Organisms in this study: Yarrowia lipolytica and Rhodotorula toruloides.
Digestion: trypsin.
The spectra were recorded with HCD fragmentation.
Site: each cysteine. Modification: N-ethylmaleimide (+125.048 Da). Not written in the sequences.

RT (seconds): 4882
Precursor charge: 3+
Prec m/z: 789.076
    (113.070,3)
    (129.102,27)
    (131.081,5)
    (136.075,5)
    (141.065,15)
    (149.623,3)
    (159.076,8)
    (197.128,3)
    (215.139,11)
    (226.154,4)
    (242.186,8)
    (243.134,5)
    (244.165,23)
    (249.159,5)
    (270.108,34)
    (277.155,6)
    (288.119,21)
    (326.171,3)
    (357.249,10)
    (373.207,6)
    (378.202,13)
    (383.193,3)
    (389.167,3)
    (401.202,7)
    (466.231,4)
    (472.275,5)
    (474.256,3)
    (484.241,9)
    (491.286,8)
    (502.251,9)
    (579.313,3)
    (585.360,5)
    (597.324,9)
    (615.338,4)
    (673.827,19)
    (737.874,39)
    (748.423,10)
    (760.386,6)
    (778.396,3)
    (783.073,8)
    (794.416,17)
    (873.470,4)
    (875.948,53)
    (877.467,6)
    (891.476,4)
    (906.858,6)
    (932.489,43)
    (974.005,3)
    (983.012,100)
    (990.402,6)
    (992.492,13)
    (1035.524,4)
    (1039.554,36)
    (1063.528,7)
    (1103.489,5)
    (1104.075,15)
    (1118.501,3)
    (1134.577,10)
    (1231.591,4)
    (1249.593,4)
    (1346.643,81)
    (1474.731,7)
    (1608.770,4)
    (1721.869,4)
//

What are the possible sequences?
GTEITLYLKPDAADEYLDLPK [firm]

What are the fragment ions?
129.102  y1-H2O
131.081  a2
136.075  imm. Y
141.065  b2-H2O
159.076  b2
197.128  IT-H2O internal
215.139  IT internal
226.154  y2-H2O
242.186  LK internal
243.134  EI internal
244.165  y2
249.159  LY-CO internal
270.108  b3-H2O
277.155  LY internal
288.119  b3
326.171  DLP internal
357.249  y3
373.207  a4
378.202  TLY internal
383.193  b4-H2O
401.202  b4
472.275  y4
474.256  a5
484.241  b5-H2O
491.286  ITLY internal
502.251  b5
585.360  y5
597.324  b6-H2O
615.338  b6
673.827  y12++
737.874  y13++
748.423  y6
760.386  b7-H2O
778.396  b7
783.073  prec-H2O+++
794.416  y14++
873.470  b8-H2O
875.948  y15++
877.467  y7
891.476  b8
932.489  y16++
974.005  y17-H2O++
983.012  y17++
992.492  y8
1039.554  y18++
1063.528  y9
1104.075  y19++
1134.577  y10
1231.591  y11-H2O
1249.593  y11
1346.643  y12
1474.731  y13

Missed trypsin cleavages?
There are none.

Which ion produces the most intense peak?
Ion: y17++. m/z: 983.012. Corresponds to the last 17 residues (TLYLKPDAADEYLDLPK), charge 2+.